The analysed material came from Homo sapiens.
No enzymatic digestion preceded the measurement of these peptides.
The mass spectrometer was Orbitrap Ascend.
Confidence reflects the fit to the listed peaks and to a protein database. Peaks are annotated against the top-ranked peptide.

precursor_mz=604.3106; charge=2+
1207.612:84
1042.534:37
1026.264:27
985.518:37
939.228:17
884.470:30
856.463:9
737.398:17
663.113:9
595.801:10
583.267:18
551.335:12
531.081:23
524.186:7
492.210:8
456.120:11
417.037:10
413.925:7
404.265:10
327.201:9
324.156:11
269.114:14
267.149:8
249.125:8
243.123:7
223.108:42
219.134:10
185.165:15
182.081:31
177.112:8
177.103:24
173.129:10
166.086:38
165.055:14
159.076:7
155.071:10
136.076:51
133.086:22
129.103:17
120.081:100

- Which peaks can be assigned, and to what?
  120.08 imm(F), 159.08 int TG, 166.09 y1, 223.11 y2, 249.13 int FT, 324.16 y3, 404.27 b3, 551.34 b4, 595.80 p-NH3²⁺, 737.40 b6, 884.47 b7, 985.52 b8, 1042.53 b9, 1207.61 p

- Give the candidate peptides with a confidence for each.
  KKFFGEFTGF
Match confidence: firm, 99%